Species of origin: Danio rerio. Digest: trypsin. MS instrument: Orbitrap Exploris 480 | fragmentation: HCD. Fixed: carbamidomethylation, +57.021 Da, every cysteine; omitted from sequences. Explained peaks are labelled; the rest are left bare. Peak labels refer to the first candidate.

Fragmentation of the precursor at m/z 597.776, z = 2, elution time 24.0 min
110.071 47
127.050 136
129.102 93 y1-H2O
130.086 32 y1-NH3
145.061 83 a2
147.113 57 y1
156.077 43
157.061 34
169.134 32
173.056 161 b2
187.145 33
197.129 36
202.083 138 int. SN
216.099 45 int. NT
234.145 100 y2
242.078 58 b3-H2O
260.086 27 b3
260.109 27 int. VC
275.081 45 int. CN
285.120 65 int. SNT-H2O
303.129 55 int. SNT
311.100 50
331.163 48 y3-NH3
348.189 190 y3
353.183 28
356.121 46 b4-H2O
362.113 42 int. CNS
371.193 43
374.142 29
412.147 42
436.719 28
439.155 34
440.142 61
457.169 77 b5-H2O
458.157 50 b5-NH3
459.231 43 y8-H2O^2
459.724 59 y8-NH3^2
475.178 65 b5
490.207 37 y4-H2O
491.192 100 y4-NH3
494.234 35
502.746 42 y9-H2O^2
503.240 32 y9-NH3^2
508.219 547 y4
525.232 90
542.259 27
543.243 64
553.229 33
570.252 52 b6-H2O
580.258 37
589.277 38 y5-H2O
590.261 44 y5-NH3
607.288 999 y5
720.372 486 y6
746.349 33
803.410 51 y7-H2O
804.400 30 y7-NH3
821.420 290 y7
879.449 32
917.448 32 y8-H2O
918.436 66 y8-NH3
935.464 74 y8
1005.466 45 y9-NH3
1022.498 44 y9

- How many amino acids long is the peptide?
  11 residues.

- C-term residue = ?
  Lysine (K).

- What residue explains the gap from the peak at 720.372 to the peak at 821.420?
  The two peaks differ by 101.048; this matches threonine (T), residue mass 101.048.

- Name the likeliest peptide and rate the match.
  GDSNTIVCNSK (prob. 99%)

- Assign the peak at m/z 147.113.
  The peak at m/z 147.113 is assigned to y1, which represents the last residue (K), charge 1+.

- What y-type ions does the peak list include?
  y1, y2, y3, y4, y5, y6, y7, y8 and y9.

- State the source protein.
  Galectin (lgals2b, A0AB32TSX7), residues 56 to 66.